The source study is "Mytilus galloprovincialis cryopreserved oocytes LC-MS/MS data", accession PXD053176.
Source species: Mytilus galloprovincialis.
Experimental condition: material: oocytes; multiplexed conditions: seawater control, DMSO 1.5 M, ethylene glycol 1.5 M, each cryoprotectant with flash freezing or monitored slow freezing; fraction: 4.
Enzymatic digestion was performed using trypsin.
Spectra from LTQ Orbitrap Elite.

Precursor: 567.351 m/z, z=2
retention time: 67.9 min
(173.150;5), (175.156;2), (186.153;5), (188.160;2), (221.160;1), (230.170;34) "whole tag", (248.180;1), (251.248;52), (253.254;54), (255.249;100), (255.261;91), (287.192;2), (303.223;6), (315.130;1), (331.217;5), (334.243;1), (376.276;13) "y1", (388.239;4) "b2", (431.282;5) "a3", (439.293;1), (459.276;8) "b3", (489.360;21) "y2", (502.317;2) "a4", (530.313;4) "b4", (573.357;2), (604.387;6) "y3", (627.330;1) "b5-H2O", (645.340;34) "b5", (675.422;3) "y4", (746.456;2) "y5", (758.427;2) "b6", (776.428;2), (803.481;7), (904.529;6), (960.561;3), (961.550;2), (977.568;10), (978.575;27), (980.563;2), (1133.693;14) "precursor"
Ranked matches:
1) (tmt)-SAAADLK(tmt)	0.99
Intensity explained: 28%
Measured neutral mass: 1132.687 Da
Order not fixed by the main ion series: S1-A2